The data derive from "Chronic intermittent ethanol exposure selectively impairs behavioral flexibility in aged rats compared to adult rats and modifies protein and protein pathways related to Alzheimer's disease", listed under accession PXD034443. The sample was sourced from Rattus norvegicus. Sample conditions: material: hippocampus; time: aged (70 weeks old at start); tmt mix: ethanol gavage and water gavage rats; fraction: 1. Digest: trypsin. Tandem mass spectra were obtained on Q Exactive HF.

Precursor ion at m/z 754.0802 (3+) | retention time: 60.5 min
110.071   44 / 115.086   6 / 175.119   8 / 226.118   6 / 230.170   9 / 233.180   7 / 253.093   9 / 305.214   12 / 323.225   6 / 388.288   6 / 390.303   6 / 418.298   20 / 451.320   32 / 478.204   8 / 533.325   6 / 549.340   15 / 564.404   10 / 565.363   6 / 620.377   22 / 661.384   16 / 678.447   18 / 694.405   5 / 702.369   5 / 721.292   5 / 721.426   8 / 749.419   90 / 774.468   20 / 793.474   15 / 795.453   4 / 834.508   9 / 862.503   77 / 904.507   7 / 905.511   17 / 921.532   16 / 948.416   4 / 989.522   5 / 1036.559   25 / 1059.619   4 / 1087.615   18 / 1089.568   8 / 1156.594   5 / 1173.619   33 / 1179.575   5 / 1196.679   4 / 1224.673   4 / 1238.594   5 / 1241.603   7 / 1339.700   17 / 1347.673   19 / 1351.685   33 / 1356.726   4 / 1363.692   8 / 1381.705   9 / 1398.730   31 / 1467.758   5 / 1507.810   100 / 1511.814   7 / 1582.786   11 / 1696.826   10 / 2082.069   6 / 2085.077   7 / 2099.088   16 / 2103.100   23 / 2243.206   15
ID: [TMTpro]-LMAELPQHDQDNLK[TMTpro] (0.99)
Monoisotopic mass: 2259.2178 Da
Error: +0.4 ppm
Cleavages seen: 12 of 13
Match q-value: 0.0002
Neutral mass: 2259.219 Da
Order taken from the database: P6-Q7
Fragment annotation:
mz,ion
110.071,imm. H
226.118,int(PQ)
253.093,int(HD)
305.214,tag ion
390.303,a(1)
418.298,b(1)
451.320,y(1)
478.204,int(PQHD)
549.340,b(2)
564.404,y(2)
620.377,b(3)
678.447,y(3)
721.292,int(PQHDQD)
721.426,a(4)
749.419,b(4)
793.474,y(4)
834.508,a(5)
862.503,b(5)
904.507,y(5)-NH3
921.532,y(5)
1036.559,y(6)
1059.619,a(7)
1087.615,b(7)
1156.594,y(7)-NH3
1173.619,y(7)
1196.679,a(8)
1224.673,b(8)
1339.700,b(9)
1381.705,y(9)-NH3
1398.730,y(9)
1467.758,b(10)
1511.814,y(10)
1582.786,b(11)
1696.826,b(12)